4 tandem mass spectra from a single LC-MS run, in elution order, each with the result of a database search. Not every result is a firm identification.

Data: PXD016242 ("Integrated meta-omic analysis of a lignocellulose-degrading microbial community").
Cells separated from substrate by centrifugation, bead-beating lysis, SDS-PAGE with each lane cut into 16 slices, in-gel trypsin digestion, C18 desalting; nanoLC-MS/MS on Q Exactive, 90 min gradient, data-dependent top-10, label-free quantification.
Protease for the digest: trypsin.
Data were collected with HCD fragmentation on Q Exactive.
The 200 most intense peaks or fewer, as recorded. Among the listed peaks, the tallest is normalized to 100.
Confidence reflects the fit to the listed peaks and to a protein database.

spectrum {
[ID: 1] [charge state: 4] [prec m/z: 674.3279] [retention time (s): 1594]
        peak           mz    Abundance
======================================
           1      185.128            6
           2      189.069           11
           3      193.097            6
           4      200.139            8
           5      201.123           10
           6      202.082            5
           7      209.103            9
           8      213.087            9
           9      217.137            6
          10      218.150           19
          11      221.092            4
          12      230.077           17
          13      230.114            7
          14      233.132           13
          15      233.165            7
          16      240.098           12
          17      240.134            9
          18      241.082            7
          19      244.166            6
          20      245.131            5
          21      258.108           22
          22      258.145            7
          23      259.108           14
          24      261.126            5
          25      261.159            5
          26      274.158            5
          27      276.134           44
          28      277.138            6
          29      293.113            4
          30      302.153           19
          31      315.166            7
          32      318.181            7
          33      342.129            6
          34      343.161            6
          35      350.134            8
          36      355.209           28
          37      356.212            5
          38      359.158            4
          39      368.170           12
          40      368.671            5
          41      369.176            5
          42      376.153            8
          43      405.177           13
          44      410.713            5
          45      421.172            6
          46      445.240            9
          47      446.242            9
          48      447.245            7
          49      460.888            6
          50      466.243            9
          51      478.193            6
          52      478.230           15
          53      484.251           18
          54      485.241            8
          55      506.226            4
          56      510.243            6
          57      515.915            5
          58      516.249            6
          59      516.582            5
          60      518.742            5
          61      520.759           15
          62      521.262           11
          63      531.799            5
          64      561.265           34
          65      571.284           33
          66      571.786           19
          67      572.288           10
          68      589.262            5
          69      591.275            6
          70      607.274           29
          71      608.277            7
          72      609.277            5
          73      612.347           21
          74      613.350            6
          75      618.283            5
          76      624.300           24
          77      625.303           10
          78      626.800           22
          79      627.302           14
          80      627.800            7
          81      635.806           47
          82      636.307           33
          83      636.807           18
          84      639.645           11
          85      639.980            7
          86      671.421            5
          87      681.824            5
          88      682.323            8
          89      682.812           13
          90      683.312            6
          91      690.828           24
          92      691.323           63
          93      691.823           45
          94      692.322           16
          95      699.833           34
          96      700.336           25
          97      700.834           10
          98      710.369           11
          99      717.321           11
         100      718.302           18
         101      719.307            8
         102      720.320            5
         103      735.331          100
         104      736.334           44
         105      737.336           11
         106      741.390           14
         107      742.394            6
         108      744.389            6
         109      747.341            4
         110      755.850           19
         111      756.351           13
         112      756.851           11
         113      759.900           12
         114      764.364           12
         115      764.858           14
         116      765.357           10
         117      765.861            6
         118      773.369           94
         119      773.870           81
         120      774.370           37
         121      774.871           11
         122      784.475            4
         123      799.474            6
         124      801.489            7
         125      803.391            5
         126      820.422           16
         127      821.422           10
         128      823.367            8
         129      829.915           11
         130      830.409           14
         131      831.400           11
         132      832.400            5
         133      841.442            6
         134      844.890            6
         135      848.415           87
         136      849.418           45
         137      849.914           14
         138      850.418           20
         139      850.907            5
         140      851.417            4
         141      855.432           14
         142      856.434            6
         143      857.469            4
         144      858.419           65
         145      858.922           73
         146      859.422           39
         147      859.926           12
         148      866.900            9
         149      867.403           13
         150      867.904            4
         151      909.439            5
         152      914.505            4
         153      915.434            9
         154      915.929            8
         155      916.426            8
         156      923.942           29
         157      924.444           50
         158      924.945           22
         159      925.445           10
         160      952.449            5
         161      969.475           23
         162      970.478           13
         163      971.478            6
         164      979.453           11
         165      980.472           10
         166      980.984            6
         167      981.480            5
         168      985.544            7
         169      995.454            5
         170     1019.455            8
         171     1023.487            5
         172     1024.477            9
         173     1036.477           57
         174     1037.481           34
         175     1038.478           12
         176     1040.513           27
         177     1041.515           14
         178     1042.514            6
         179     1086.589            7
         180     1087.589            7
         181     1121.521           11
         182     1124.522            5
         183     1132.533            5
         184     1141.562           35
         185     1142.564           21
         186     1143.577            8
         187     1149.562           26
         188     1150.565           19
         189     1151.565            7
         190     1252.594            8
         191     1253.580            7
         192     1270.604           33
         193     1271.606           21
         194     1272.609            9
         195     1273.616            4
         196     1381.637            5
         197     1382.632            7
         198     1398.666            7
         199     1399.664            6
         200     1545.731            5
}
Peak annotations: none made
Call: unassigned
Measured neutral mass: 2693.282 Da

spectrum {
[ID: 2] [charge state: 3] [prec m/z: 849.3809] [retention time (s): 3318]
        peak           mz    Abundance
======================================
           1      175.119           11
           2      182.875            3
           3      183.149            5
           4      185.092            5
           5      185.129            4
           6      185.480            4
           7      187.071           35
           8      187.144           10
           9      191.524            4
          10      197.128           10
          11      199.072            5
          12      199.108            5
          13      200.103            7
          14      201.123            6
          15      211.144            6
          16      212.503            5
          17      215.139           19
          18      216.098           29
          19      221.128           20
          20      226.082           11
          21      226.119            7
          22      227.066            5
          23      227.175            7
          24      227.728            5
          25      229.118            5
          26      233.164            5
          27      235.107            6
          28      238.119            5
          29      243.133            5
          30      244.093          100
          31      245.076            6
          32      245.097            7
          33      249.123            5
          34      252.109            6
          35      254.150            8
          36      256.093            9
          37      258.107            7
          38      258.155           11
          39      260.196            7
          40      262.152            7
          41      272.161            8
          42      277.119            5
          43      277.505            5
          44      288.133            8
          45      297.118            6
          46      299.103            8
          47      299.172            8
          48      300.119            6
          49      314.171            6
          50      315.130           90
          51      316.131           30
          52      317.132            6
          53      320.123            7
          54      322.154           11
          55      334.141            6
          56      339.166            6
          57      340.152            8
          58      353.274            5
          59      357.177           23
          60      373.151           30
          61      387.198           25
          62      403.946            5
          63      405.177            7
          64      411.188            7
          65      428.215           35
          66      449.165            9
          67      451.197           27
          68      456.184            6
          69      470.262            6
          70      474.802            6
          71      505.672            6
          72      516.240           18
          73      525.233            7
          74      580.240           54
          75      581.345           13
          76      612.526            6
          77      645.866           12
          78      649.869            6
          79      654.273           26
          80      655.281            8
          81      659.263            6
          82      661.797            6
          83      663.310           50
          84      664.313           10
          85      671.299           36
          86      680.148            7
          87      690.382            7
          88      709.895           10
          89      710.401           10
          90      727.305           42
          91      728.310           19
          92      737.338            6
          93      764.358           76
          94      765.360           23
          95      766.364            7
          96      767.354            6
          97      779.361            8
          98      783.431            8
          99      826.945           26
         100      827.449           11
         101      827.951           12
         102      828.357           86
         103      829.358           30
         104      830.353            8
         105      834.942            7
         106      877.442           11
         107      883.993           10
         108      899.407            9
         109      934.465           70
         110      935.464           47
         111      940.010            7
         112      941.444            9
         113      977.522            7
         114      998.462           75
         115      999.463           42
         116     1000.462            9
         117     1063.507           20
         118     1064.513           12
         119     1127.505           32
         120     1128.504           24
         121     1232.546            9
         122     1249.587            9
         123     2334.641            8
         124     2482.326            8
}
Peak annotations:
y1 175.12
y2 322.15
y3 451.20
y4 580.24
y5 727.31
y6 828.36
y7 941.44
y8 998.46
y9 1127.51
b2 244.09
b3 315.13
b4 428.22
b6 671.30
b8 899.41
b11 1232.55
y2-CH4SO 258.16
y3-CH4SO 387.20
y4-CH4SO 516.24
y5-CH4SO 663.31
y6-CH4SO 764.36
y7-CH4SO 877.44
y8-CH4SO 934.47
y9-CH4SO 1063.51
y10-CH4SO 1249.59
b2-H2O 226.08
b2-NH3 227.07
b3-H2O 297.12
b4-NH3 411.19
b5-NH3 525.23
b6-NH3 654.27
b7-NH3 767.35
a2 216.10
int(AL) 185.13
int(GE) 187.07
int(LT-CO) 187.14
int(LT-H2O) 197.13
int(ID-CO) 201.12
int(LT) 215.14
int(TF-CO) 221.13
int(ID) 229.12
int(EI) 243.13
int(TF) 249.12
int(GLT-H2O) 254.15
int(GLT) 272.16
int(FE) 277.12
int(EW-CO) 288.13
int(ALN) 299.17
int(EAL) 314.17
int(EW) 316.13
int(DFG) 320.12
int(FGE) 334.14
int(LNE-H2O) 339.17
int(LNE) 357.18
int(GEW) 373.15
int(DFGE) 449.17
int(LNEI) 470.26
b2 isotope 245.10
int(EW) isotope 317.13
b6-NH3 isotope 655.28
y5-CH4SO isotope 664.31
y5 isotope 728.31
y6-CH4SO isotope 765.36
y6-CH4SO 2nd isotope 766.36
y6 isotope 829.36
y8-CH4SO isotope 935.46
y8 isotope 999.46
y8 2nd isotope 1000.46
y9-CH4SO isotope 1064.51
y9 isotope 1128.50
Call: NEALNEIDFGEWEGLTFEEM[Oxidation]R at M+1
Estimated confidence: 99%
Alternatives: none found
Modifications: oxidation on M20 | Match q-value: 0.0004 | From protein: Phosphoglycerate mutase (Cthe_0707, A3DDB3) | Residues: 77-97 | Taxon: Acetivibrio thermocellus | Measured neutral mass: 2545.121 Da (M+1 peak)

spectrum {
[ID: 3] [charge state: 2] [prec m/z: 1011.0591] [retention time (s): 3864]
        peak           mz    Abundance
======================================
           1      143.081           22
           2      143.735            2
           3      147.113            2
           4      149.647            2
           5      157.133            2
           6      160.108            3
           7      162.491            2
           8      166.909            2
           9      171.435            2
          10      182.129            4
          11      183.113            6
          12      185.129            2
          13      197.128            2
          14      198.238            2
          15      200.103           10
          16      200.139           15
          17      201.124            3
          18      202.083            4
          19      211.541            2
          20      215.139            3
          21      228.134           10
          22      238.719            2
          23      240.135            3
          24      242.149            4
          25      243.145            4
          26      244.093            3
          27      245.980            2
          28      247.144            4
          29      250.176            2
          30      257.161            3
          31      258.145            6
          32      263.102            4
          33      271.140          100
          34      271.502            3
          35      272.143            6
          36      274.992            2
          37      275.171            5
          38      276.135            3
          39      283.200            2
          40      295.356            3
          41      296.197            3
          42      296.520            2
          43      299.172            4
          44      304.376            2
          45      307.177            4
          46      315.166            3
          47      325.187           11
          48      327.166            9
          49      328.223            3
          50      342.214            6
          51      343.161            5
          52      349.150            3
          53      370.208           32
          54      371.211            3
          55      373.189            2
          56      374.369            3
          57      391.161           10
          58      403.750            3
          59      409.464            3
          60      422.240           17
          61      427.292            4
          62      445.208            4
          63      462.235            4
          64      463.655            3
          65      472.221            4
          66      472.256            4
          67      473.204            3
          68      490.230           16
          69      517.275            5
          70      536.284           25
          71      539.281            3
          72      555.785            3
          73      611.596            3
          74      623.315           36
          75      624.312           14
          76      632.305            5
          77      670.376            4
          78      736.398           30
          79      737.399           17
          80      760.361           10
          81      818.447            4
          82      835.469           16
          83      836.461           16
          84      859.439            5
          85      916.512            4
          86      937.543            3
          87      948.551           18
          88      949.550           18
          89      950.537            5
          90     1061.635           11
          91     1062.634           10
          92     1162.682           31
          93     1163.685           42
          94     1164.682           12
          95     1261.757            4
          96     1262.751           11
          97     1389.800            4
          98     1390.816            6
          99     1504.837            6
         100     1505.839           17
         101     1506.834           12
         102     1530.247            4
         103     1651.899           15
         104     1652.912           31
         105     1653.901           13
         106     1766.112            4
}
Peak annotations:
y1 147.11
y2 275.17
y3 422.24
y4 536.28
y5 623.32
y6 736.40
y7 835.47
y8 948.55
y9 1061.64
y10 1162.68
y11 1261.76
y12 1389.80
y13 1504.84
y14 1651.90
b2 143.08
b3 271.14
b4 370.21
b5 517.28
b6 632.31
b7 760.36
b8 859.44
y2-H2O 257.16
y2-NH3 258.15
y7-NH3 818.45
a3 243.15
a4 342.21
int(VT-H2O) 183.11
int(TL-H2O) 197.13
int(AQ) 200.10
int(QV-CO) 200.14
int(VT) 201.12
int(SN) 202.08
int(TL) 215.14
int(QV) 228.13
int(DQ) 244.09
int(VF) 247.14
int(FD) 263.10
int(FQ) 276.14
int(AQV) 299.17
int(LSN) 315.17
int(TLL) 328.22
int(DQV) 343.16
int(SNF) 349.15
int(FDQ) 391.16
int(VTLL) 427.29
int(LSNF) 462.24
int(QVFD) 490.23
b3 isotope 272.14
b4 isotope 371.21
y5 isotope 624.31
y6 isotope 737.40
y8 isotope 949.55
y9 isotope 1062.63
y10 isotope 1163.69
y10 2nd isotope 1164.68
Call: AAQVFDQVTLLVLSNFQK
Estimated confidence: 75%
Alternatives: none found
Measured neutral mass: 2020.104 Da

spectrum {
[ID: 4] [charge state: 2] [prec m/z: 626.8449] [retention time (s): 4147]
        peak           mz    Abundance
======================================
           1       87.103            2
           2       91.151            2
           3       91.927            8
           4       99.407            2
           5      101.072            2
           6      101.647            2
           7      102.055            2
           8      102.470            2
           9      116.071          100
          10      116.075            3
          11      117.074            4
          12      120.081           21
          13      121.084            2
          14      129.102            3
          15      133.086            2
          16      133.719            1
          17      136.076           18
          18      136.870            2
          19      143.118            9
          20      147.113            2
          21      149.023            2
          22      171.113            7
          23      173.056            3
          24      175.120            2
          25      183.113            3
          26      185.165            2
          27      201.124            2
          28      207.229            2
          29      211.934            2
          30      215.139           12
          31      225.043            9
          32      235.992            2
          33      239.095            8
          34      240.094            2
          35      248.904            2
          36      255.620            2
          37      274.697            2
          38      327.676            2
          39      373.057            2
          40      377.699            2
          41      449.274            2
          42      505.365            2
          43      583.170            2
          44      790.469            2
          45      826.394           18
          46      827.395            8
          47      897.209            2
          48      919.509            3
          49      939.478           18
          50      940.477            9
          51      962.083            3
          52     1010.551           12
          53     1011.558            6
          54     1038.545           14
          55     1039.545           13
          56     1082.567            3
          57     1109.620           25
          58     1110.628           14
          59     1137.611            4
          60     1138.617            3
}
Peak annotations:
y1 116.07
y2 215.14
y7 790.47
y8 919.51
y9 1082.57
b2 171.11
b7 826.39
b8 939.48
b9 1038.55
b10 1137.61
a2 143.12
a9 1010.55
a10 1109.62
E immonium 102.06
Y immonium 136.08
y1 isotope 117.07
b7 isotope 827.40
b8 isotope 940.48
a9 isotope 1011.56
b9 isotope 1039.55
a10 isotope 1110.63
b10 isotope 1138.62
Call: AVYEILDIVVP plus a sodium ion in place of a proton (+21.982 Da), site not determined
Estimated confidence: 90%
Alternatives: none found
From protein: Transcription elongation factor GreA (greA, B5Y9H5) | Residues: 153-163 | Taxon: Coprothermobacter proteolyticus | Measured neutral mass: 1251.675 Da